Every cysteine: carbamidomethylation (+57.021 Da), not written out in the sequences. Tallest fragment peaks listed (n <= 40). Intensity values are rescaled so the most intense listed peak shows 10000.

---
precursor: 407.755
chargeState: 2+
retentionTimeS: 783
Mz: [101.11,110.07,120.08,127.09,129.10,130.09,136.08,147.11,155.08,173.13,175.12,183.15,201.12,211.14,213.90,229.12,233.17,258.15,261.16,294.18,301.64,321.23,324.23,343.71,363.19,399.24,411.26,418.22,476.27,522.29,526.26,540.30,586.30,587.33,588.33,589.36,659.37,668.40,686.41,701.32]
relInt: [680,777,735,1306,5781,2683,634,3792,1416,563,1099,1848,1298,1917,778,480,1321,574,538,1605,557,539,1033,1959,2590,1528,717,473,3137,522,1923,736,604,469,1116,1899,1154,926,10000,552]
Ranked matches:
#1 KPLISEK [0.50]
#2 KPIISEK [0.50]
Explained peaks (top candidate): 686.41 [y6], 129.10 [y1-H2O], 147.11 [y1], 476.27 [y4], 130.09 [y1-NH3], 363.19 [y3], 343.71 [y6++], 211.14 [int. PL], 589.36 [y5], 183.15 [int. PL-CO], 399.24 [precursor-NH3++], 201.12 [int. IS], 324.23 [int. PLI], 668.40 [b6], 540.30 [int. PLISE], 411.26 [int. PLIS], 101.11 [a1], 258.15 [y2-H2O], 173.13 [int. IS-CO], 321.23 [b3-H2O]

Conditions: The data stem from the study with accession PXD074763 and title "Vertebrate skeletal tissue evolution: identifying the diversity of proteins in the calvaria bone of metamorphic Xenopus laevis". The sample material stems from Xenopus laevis. Sample details: material: calvaria bone (frontoparietal); time: stage NF60 (metamorphic tadpole). The proteins had been digested by trypsin. For these measurements the instrument was Q Exactive HF-X and fragmentation was done by HCD.